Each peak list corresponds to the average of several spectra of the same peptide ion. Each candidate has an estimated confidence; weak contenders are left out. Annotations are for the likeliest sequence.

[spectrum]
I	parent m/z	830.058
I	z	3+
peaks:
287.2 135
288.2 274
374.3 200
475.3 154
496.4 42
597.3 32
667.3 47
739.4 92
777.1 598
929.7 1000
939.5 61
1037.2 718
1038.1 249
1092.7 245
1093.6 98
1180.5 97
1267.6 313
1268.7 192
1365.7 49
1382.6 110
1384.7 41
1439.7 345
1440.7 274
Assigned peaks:
| m/z | ion |
|---|---|
| 374.3 | y4 |
| 475.3 | y5 |
| 739.4 | y7 |
| 939.5 | y9 |
| 1267.6 | y12 |
| 1382.6 | y13 |
| 1439.7 | y14 |
| 777.1 | y15++ |
| 929.7 | y18++ |
| 1037.2 | y20++ |
| 288.2 | b3 |
| 1268.7 | y12 M+1 |
| 1440.7 | y14 M+1 |
Ranked matches:
* TDAQNTAAYIGN(deam)GDRAETYTGGLK 0.90
PTMs: deamidation on N12; Calculated monoisotopic mass: 2487.1514 Da; Share of listed intensity explained: 81%; Protein: Outer membrane porin C (ompC, P06996); Position in protein: 224-247; Order not shown by the fragments: T1-A3, N5-T6, A7-Y9, G13-R15, A16-E17, T18-Y19, G21-K24

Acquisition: Taxon: Escherichia coli. The technique used to fragment the peptides was HCD. Fragments were measured at unit resolution, so match them within 0.5 m/z.